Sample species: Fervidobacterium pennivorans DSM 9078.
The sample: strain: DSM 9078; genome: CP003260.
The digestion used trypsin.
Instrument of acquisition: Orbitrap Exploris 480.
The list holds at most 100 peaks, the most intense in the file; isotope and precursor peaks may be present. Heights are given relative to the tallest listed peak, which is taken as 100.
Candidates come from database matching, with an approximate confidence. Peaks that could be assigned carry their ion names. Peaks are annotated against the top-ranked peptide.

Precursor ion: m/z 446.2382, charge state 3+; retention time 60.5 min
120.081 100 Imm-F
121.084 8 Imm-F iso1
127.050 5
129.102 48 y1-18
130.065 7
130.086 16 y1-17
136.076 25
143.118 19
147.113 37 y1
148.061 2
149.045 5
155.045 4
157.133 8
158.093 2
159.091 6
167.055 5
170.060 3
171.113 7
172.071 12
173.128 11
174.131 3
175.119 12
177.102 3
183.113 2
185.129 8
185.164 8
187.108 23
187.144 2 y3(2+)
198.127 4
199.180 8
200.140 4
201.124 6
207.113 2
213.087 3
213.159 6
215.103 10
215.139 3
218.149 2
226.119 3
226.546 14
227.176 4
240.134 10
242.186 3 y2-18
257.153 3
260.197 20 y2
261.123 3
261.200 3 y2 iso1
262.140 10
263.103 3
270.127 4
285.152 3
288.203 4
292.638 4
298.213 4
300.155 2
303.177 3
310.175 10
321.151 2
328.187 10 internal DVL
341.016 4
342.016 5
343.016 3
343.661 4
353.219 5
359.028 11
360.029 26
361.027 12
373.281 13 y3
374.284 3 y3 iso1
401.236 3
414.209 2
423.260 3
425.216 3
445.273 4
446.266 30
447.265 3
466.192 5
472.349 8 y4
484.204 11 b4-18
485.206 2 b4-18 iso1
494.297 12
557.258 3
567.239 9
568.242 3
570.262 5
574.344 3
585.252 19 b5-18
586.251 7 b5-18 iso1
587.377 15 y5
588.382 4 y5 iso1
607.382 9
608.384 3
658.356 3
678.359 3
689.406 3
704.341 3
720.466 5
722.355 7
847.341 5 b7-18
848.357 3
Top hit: EEKDTFDVLLK
Match probability: 0.99
PTMs: none; Molecular formula: C60H97N13O21; Monoisotopic mass: 1335.6922 Da; Precursor error: +0.4 ppm; Share of listed intensity explained: 40%; Bond coverage: 5 of 10; Taxon: Fervidobacterium pennivorans; Peptide ends: one end was not made by the enzyme; Order not fixed by the main ion series: E1-F6